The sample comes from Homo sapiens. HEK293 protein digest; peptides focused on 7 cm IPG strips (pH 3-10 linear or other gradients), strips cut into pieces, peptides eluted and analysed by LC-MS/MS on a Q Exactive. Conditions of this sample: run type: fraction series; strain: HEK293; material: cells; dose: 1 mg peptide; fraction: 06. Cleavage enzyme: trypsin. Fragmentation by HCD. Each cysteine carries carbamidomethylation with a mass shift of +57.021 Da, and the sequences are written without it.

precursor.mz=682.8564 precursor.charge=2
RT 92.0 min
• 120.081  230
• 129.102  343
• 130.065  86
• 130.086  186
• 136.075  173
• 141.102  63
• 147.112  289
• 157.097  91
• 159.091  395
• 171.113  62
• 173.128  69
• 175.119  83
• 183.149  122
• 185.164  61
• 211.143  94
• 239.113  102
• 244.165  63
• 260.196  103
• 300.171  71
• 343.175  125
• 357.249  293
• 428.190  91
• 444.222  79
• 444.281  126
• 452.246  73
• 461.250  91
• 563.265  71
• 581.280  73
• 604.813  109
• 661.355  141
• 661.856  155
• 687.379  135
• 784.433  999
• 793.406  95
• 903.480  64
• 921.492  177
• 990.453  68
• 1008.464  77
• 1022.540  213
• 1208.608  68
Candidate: (+43.01)-IWTHPGWSPLK
Est. probability: 0.99
Calculated mass: 1363.7037 Da; Error: -4.0 ppm; Explained intensity: 76%; From protein: U4/U6 small nuclear ribonucleoprotein Prp4 (PRPF4, O43172); Location: 476-486; Taxon: Homo sapiens; Stretches of unproven order: G6-W7
What each peak is: [(129.102, "a1"), (130.086, "y1-NH3"), (147.112, "y1"), (157.097, "b1"), (159.091, "Imm-W"), (183.149, "internal PL-CO"), (211.143, "internal PL"), (239.113, "internal TH"), (260.196, "y2"), (343.175, "b2"), (357.249, "y3"), (428.190, "internal PGWS"), (444.222, "b3"), (444.281, "y4"), (452.246, "y8-H2O++"), (461.250, "y8++"), (581.280, "b4"), (604.813, "y10++"), (687.379, "y6"), (784.433, "y7"), (903.480, "y8-H2O"), (921.492, "y8"), (990.453, "b8-H2O"), (1008.464, "b8"), (1022.540, "y9"), (1208.608, "y10")]